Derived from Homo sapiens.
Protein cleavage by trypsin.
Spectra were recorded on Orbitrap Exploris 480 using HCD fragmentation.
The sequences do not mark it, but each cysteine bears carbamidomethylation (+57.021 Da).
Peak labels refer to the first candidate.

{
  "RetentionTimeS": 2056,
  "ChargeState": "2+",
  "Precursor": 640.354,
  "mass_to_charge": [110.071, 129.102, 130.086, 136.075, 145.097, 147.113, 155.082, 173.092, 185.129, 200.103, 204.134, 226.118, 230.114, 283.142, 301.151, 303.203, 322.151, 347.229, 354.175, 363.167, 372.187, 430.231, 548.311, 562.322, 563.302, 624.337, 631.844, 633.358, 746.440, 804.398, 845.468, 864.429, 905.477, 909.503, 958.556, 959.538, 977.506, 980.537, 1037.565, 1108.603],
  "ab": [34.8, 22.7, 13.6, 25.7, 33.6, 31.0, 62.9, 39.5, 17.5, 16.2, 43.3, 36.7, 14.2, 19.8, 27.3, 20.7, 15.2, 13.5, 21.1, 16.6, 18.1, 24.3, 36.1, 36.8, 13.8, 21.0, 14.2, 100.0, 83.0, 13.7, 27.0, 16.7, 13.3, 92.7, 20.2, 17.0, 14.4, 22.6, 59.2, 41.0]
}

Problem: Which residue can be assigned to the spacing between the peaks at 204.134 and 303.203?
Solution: The two peaks differ by 99.069; this matches valine (V), residue mass 99.068.

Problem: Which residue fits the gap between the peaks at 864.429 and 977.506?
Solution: The spacing comes out at 113.077. That corresponds to leucine or isoleucine (L/I), residue mass 113.084.

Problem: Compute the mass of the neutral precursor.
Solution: 1278.693 Da. Working: subtract the proton mass 1.00728 from the m/z, then multiply by 2.

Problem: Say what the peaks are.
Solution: immonium H = 110.07, y1-18 = 129.10, y1-17 = 130.09, y1 = 147.11, y2 = 204.13, y3 = 303.20, b3 = 322.15, y10^2 = 548.31, prec-17^2 = 631.84, y8 = 845.47, b8 = 864.43, y9 = 958.56, b9 = 977.51

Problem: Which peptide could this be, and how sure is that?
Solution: PSHLQAETLVGK, 99%

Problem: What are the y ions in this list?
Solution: y1, y2, y3, y8, y9 and y10.

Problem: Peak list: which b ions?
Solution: b3, b8 and b9.